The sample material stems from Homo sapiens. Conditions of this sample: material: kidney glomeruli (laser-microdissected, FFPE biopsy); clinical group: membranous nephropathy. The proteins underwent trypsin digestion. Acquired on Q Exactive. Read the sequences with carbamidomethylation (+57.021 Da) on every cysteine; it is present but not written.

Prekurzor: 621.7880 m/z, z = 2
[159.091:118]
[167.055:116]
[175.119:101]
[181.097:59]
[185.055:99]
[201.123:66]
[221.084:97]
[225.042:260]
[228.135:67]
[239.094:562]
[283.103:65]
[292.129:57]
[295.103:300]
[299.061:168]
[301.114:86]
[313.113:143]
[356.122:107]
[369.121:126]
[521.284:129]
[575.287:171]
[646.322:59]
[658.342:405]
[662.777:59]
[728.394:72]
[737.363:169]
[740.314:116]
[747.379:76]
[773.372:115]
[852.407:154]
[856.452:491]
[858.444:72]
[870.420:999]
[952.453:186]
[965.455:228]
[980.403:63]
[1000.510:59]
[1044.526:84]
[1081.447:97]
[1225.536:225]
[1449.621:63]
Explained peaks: [(159.091, "imm W"), (175.119, "y1"), (521.284, "y4"), (658.342, "y5"), (773.372, "y6"), (852.407, "y7-H2O"), (870.420, "y7")]
Proposed peptide: WADPDHFAQR
Conf.: near certain
Modified residues: none
Molecular formula: C56H75N17O16
Calculated monoisotopic mass: 1241.5578 Da
Precursor mass error: +3.0 ppm
Source protein: Exostosin-1 (EXT1, Q16394)
Position in protein: 692-701
Measured neutral mass: 1241.561 Da